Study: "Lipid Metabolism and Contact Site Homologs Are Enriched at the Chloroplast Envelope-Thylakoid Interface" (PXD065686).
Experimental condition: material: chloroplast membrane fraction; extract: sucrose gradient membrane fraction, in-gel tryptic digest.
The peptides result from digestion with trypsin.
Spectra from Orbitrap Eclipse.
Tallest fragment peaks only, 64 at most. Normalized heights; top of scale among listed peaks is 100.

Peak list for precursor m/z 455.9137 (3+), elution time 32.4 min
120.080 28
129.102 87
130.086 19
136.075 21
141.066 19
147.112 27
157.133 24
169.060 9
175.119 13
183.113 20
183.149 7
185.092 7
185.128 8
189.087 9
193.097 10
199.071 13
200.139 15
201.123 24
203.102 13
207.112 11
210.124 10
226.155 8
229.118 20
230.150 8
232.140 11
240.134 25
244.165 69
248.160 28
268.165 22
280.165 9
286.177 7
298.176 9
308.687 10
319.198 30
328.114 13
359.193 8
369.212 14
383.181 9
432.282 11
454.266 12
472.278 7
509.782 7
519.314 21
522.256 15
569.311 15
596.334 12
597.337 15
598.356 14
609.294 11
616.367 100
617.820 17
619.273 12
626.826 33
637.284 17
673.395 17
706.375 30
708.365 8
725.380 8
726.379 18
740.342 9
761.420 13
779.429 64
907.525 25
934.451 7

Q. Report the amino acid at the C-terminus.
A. Residue: lysine (K).

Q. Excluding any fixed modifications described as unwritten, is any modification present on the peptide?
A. No, none to report.

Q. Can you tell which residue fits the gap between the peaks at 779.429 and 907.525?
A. A gap of 128.096 fits lysine (K), residue mass 128.095.

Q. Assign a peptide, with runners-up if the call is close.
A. IDTEKYPSIATK - 0.99

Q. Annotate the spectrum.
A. 129.102 = y1-H2O | 130.086 = y1-NH3 | 136.075 = imm. Y | 147.112 = y1 | 157.133 = int(IA-CO) | 185.092 = int(PS) | 185.128 = int(IA) | 201.123 = a2 | 229.118 = b2 | 230.150 = y2-H2O | 248.160 = y2 | 268.165 = int(IAT-H2O) | 280.165 = int(PSI-H2O) | 286.177 = int(IAT) | 298.176 = int(PSI) | 308.687 = y6(2+) | 319.198 = y3 | 359.193 = int(TEK) | 369.212 = int(PSIA) | 432.282 = y4 | 454.266 = y8(2+) | 509.782 = y9-H2O(2+) | 519.314 = y5 | 522.256 = int(TEKY) | 569.311 = y10(2+) | 598.356 = y6-H2O | 616.367 = y6 | 617.820 = y11-H2O(2+) | 626.826 = y11(2+) | 761.420 = y7-H2O | 779.429 = y7 | 907.525 = y8 | 934.451 = b8

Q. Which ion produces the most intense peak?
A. The annotation at m/z 616.367 is y6, which stands for the last 6 residues (PSIATK), charge 1+.

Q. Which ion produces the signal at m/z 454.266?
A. You are looking at y8(2+) at m/z 454.266, which corresponds to the last 8 residues (KYPSIATK), charge 2+.